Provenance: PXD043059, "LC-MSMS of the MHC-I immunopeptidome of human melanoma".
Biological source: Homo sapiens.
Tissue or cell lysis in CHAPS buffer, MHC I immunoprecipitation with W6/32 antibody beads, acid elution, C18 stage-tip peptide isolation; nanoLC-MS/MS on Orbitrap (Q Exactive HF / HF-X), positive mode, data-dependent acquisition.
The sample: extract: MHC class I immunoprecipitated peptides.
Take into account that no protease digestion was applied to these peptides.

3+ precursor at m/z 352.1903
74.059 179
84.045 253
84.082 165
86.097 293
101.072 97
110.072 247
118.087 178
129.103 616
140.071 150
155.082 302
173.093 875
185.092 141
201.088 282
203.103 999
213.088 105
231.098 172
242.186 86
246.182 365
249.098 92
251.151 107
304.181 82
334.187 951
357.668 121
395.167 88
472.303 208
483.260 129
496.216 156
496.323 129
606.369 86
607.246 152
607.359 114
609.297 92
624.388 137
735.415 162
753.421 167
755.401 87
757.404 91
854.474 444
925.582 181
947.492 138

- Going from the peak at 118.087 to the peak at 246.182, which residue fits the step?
  It works out to 128.095, which fits lysine (K) (residue mass 128.095).

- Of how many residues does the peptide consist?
  Peptide length = 9 residues.

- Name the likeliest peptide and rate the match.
  AETEQHIKV
Match probability: 99%

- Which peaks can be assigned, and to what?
  74.059 (immonium T) | 84.045 (immonium E-H2O) | 84.082 (immonium K-NH3) | 86.097 (immonium L/I) | 101.072 (immonium Q) | 110.072 (immonium H) | 118.087 (y(1)) | 173.093 (a(2)) | 201.088 (b(2)) | 246.182 (y(2)) | 304.181 (y(5)-NH3(2+)) | 395.167 (internal EQH) | 483.260 (y(8)-H2O(2+)) | 496.216 (internal TEQH) | 496.323 (y(4)) | 607.359 (y(5)-NH3) | 624.388 (y(5)) | 735.415 (y(6)-H2O) | 753.421 (y(6)) | 854.474 (y(7))

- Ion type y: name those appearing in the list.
  y1, y2, y4, y5, y6 and y7.

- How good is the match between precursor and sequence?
  The m/z should be 352.1891 in theory, so the error is +3.4 ppm.